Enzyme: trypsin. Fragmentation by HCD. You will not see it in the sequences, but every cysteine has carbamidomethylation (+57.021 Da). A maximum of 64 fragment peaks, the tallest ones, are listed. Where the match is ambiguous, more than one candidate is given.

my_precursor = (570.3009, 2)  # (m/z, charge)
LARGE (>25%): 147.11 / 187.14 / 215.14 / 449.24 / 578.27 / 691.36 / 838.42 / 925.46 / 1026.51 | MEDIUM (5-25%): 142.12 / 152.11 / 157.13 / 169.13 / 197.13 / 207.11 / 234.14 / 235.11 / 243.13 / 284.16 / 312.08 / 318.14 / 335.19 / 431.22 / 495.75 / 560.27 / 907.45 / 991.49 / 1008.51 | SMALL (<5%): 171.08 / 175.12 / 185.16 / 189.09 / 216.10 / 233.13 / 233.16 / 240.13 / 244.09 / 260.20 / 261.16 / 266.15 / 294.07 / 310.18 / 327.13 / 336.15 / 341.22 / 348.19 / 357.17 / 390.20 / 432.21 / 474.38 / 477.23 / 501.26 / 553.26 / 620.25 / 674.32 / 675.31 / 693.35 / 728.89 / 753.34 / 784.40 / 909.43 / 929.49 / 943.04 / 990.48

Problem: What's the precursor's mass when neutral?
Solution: 1138.587 Da [(m/z − 1.00728) × 2].

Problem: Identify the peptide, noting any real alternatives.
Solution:
* ITSFIENTSK	very strong, 99%

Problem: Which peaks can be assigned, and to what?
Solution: 147.11 y1, 234.14 y2, 335.19 y3, 578.27 y5, 838.42 y7, 925.46 y8, 1026.51 y9, 215.14 b2, 449.24 b4, 691.36 b6, 432.21 y4-17, 560.27 y5-18, 907.45 y8-18, 197.13 b2-18, 284.16 b3-18, 431.22 b4-18, 187.14 a2, 171.08 int. TS-18, 189.09 int. TS, 207.11 int. SF-28, 216.10 int. NT, 233.16 int. FI-28, 235.11 int. SF, 243.13 int. IE, 244.09 int. EN, 261.16 int. FI, 318.14 int. TSF-18, 336.15 int. TSF, 348.19 int. SFI, 357.17 int. IEN, 390.20 int. FIE, 477.23 int. SFIE

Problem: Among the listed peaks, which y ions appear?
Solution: y1, y2, y3, y5, y7, y8 and y9.

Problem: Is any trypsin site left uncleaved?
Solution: No.

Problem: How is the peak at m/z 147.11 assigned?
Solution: Peak at m/z 147.11, assigned y1: the last residue (K), charge 1+.

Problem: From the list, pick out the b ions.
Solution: b2, b4 and b6.